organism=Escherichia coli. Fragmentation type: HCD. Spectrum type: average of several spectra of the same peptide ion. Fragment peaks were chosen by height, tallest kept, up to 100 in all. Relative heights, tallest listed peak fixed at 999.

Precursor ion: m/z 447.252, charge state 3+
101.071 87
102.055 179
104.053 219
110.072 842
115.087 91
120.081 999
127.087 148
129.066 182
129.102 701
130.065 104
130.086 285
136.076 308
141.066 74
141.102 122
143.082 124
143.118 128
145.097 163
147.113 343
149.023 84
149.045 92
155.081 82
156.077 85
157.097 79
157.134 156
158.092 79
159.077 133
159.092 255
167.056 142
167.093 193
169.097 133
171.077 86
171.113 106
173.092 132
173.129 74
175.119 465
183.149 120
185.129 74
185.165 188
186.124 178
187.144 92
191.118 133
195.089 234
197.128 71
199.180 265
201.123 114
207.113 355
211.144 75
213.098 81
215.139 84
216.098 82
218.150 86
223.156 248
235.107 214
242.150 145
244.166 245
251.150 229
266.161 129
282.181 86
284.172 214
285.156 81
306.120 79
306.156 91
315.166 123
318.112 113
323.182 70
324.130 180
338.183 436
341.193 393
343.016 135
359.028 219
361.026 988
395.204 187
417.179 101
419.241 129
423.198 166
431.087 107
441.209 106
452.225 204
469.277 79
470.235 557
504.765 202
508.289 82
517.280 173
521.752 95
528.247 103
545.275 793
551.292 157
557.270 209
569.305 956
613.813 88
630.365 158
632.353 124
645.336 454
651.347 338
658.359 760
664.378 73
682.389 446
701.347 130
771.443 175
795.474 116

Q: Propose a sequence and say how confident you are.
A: KGEMVLIVEGHK
How sure: very high

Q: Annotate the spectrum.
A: 102.055 -> imm. E | 104.053 -> imm. M | 110.072 -> imm. H | 129.102 -> y1-H2O | 130.086 -> y1-NH3 | 147.113 -> y1 | 169.097 -> b2-NH3 | 186.124 -> b2 | 266.161 -> y2-H2O | 284.172 -> y2 | 285.156 -> y5^2 | 306.120 -> internal EGH-H2O | 315.166 -> b3 | 318.112 -> internal GEM | 323.182 -> y3-H2O | 324.130 -> internal EGH | 341.193 -> y3 | 417.179 -> internal GEMV | 423.198 -> internal VEGH | 452.225 -> y4-H2O | 470.235 -> y4 | 517.280 -> a5 | 528.247 -> b5-NH3 | 545.275 -> b5 | 551.292 -> y5-H2O | 569.305 -> y5 | 630.365 -> a6 | 658.359 -> b6 | 664.378 -> y6-H2O | 682.389 -> y6 | 771.443 -> b7 | 795.474 -> y7